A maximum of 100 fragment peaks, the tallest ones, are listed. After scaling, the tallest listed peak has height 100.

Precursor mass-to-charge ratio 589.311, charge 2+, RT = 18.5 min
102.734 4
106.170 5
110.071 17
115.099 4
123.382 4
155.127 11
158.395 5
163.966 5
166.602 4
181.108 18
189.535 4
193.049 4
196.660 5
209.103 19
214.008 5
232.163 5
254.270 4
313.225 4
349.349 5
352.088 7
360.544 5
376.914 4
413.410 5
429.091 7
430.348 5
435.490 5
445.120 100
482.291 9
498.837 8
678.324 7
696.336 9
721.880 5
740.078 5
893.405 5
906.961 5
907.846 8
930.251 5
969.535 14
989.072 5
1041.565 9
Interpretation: HAVTEASPMVK(+8.01) [less likely, 30%]
Neutral mass: 1176.607 Da
Peak assignments:
Imm-H	110.071
y1	155.127
a2	181.108
b2	209.103
y4	482.291
b7-H2O	678.324
b7	696.336
y9	969.535

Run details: The sample material stems from Escherichia coli. Digestion of the proteins employed trypsin. Acquired on LTQ Orbitrap Elite with HCD.